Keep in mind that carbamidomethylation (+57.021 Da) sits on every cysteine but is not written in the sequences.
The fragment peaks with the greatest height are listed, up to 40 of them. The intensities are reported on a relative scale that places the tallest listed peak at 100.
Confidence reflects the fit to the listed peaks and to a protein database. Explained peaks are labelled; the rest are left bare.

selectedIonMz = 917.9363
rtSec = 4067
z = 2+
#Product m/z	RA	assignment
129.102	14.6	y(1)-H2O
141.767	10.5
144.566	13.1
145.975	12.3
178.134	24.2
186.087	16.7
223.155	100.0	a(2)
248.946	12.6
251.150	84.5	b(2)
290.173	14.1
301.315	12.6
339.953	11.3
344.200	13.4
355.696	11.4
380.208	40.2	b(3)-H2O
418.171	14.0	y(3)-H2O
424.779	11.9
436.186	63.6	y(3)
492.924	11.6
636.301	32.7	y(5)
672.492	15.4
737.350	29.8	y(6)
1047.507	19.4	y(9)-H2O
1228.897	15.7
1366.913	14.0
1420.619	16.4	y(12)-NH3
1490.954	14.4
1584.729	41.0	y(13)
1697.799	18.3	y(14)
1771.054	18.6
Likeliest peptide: HLFEDQNTLTSICEK - 90%
Calculated monoisotopic mass: 1833.8567 Da | Mass error: +0.7 ppm | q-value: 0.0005 | Measured neutral mass: 1833.858 Da | Order taken from the database: F3-L9, S11-I12, C13-K15

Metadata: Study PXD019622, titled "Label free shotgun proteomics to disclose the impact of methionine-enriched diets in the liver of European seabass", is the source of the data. The sample analysed here came from Dicentrarchus labrax. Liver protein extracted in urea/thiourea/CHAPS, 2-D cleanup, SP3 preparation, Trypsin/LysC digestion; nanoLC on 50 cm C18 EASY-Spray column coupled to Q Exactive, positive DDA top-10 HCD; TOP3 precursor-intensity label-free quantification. Conditions of this sample: material: liver; time: 85 days of feeding. Digested with trypsin. Instrument for these spectra: Q Exactive.